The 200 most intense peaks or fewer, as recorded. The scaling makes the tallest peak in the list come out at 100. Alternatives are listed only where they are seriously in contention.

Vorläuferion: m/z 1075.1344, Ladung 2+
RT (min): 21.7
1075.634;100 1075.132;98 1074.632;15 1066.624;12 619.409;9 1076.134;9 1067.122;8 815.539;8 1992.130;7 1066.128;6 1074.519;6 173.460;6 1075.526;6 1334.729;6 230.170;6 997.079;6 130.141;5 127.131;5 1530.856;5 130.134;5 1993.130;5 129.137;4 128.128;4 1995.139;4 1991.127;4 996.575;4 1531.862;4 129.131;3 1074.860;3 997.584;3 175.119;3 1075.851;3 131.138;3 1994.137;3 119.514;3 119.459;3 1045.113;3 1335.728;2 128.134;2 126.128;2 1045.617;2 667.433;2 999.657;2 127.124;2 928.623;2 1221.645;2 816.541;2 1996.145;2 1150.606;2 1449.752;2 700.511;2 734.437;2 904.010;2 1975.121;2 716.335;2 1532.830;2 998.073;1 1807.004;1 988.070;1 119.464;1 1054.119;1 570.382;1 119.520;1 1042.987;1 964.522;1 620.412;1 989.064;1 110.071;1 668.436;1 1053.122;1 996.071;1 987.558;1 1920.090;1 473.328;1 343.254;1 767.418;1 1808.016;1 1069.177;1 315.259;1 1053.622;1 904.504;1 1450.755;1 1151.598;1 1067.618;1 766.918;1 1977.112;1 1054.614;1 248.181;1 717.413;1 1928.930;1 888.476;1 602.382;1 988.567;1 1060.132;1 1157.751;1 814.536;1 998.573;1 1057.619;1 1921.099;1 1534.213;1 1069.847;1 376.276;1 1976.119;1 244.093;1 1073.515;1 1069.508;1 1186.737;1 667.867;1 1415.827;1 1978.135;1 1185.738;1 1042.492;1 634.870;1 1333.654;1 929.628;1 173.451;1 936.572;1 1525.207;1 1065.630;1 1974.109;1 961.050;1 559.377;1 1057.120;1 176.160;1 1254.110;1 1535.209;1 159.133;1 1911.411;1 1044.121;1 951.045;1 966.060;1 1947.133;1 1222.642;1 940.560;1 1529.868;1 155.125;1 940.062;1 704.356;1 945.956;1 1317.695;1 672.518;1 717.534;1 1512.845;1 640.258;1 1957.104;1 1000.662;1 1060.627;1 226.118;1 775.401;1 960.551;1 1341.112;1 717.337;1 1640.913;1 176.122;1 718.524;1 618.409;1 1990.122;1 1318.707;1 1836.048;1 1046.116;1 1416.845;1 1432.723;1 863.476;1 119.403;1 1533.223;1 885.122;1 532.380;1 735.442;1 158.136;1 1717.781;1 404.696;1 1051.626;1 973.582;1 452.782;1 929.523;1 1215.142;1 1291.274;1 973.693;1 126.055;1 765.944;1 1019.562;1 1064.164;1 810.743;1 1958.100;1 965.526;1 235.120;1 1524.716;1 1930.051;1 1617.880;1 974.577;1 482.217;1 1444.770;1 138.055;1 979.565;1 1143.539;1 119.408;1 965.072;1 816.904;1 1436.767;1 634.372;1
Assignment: [+229.1629]-IK[+229.1629]DIAWTEDSK[+229.1629]R, probability 99%
Calculated mass: 2148.2511 Da
Mass error: +1.4 ppm
Intensity explained: 69%
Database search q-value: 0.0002
Protein match: WD repeat-containing protein 1 (WDR1, O75083)
Position in protein: 105-116
Taxon: Homo sapiens
Observed mass: 2148.254 Da
Stretches of unproven order: none
Assignments: 175.119 y1, 532.380 y2, 619.409 y3, 734.437 y4, 863.476 y5, 964.522 y6, 1150.606 y7, 1221.645 y8, 1334.729 y9, 667.867 y9++, 1449.752 y10, 1807.004 y11, 904.010 y11++, 343.254 b1, 700.511 b2, 815.539 b3, 928.623 b4, 999.657 b5, 1185.738 b6, 1415.827 b8, 1530.856 b9, 1617.880 b10, 988.070 b11++, 602.382 y3-NH3, 717.413 y4-NH3, 1317.695 y9-NH3, 1432.723 y10-NH3, 1512.845 b9-H2O, 979.565 b11-NH3++, 315.259 a1, 672.518 a2, 1157.751 a6, 1066.128 p-H2O++, 1066.624 p-NH3++, 1075.132 p++, 230.170 intact tag, 126.128 reporter ion, 127.124 reporter ion, 127.131 reporter ion, 128.128 reporter ion, 128.134 reporter ion, 129.131 reporter ion, 129.137 reporter ion, 130.134 reporter ion, 130.141 reporter ion, 131.138 reporter ion, 176.122 y1 13C, 620.412 y3 13C, 735.442 y4 13C, 816.541 b3 13C, 904.504 y11++ 13C, 929.628 b4 13C, 965.526 y6 13C, 988.567 b11++ 13C, 989.064 b11++ 13C2, 1000.662 b5 13C, 1067.122 p-NH3++ 13C, 1067.618 p-NH3++ 13C2, 1075.634 p++ 13C, 1076.134 p++ 13C2, 1186.737 b6 13C, 1222.642 y8 13C, 1318.707 y9-NH3 13C, 1335.728 y9 13C, 1450.755 y10 13C, 1531.862 b9 13C, 1808.016 y11 13C

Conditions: The sample is from Homo sapiens. Proteins were proteolysed with trypsin. The peptide ions were fragmented by HCD; the mass spectrometer was Orbitrap Fusion.